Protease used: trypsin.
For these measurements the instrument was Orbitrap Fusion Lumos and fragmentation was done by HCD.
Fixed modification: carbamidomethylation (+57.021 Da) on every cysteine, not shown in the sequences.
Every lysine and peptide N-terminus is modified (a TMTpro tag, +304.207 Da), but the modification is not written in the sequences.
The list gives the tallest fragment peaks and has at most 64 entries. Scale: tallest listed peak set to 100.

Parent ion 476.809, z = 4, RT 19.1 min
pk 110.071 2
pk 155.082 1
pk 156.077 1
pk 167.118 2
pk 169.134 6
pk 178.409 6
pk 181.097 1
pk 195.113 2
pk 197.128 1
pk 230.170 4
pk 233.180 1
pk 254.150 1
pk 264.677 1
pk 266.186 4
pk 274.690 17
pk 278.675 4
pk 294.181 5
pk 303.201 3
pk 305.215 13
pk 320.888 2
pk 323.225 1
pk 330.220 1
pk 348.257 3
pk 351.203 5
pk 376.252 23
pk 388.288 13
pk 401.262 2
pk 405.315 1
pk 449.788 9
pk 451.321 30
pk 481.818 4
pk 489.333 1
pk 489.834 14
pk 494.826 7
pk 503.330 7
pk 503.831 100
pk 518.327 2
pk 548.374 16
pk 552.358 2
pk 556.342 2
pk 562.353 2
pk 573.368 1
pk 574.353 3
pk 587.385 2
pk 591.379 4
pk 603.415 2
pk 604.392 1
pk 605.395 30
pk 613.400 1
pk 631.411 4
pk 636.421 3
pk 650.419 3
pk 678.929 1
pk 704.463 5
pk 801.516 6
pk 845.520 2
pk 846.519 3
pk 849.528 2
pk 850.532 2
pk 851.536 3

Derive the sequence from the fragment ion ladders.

The precursor, m/z 476.809 with charge state 4+, has neutral mass 1903.207 Da.

y ions, from the C-terminus, starting at water plus a proton (19.018):
y1 451.321: +432.303 = K(+304.21)
y2 548.374: +97.053 = P
y3 605.395: +57.021 = G
y4 704.463: +99.068 = V
y5 801.516: +97.053 = P
Between the last y ion and the whole peptide (MH+): 1102.70 = a stretch that the mass alone does not identify

b series, read from the N-terminus, beginning at a proton (1.007):
b1 376.252: +375.245 = A with the terminal +304.21
b3 574.353: +198.101 = tentatively P + T, order unknown

Across the two ladders, b 574.353 to the complement of y 801.516: 529.35 = tentatively K(+304.21) + P, order unknown

Sequence with mass gaps: A{198.101}{529.35}PVGPK.

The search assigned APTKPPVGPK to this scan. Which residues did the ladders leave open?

PT accounts for the 198.101 gap (calc. 198.100).
K[TMTpro]P accounts for the 529.35 gap (calc. 529.355).
The peptide's calculated mass is 1903.208 Da.

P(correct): 0.99
Annotated peaks: 155.082: internal GP, 167.118: internal PP-CO, 169.134: internal PV-CO, 195.113: internal PP, 197.128: internal PV, 254.150: internal PVG, 274.690: y2++, 294.181: internal PPV, 303.201: y3++, 305.215: cleaved tag, 348.257: a1+, 351.203: internal PPVG, 376.252: b1+, 401.262: y5++, 449.788: y6++, 451.321: y1+, 494.826: b4-H2O++, 503.831: b4++, 548.374: y2+, 552.358: b5++, 556.342: b3-H2O+, 574.353: b3+, 587.385: y3-H2O+, 605.395: y3+, 613.400: internal PTK-H2O, 631.411: internal PTK, 650.419: b7++, 678.929: b8++, 704.463: y4+, 801.516: y5+